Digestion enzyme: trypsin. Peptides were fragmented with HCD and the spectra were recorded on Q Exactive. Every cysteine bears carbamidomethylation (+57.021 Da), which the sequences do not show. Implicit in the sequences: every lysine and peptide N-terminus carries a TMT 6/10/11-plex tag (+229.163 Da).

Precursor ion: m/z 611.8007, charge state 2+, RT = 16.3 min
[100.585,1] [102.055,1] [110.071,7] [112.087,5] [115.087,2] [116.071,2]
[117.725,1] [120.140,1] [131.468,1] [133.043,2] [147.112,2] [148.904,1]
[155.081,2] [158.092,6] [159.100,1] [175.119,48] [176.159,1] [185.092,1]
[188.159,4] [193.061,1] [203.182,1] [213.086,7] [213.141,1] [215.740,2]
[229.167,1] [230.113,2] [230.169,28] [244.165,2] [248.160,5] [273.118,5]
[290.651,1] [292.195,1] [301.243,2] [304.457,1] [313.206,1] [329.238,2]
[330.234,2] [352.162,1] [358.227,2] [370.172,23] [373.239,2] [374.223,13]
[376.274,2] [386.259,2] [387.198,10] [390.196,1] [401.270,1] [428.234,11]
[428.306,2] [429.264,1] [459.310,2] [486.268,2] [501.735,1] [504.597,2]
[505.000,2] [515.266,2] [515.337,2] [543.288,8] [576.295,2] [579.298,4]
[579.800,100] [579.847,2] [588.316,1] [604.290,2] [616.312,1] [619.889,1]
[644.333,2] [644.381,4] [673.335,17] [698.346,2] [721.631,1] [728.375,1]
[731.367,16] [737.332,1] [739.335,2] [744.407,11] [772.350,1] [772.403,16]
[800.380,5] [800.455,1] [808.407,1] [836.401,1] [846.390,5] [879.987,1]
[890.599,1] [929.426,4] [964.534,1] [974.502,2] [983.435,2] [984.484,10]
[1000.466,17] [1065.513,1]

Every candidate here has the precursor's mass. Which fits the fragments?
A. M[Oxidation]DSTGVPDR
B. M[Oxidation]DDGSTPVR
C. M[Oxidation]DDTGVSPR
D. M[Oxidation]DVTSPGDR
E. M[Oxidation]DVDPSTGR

Answer A: M[Oxidation]DSTGVPDR. Looking at matched b and y ions, we get 9 for A, 3 for B, 3 for C, 3 for D and 3 for E.

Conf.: near certain, 99%
Labelled peaks:
- imm(R-NH3), 112.087
- y1-NH3, 158.092
- y1, 175.119
- tag ion, 230.169
- y2-NH3, 273.118
- y3-NH3, 370.172
- y3, 387.198
- b2-CH4SO, 428.234
- y4, 486.268
- b3-CH4SO, 515.266
- y5, 543.288
- precursor-CH4SO++, 579.800
- b4-CH4SO, 616.312
- y6, 644.333
- b5-CH4SO, 673.335
- y7, 731.367
- b5, 737.332
- b6-CH4SO, 772.403
- a6, 808.407
- b6, 836.401
- y8, 846.390
- b8-CH4SO, 984.484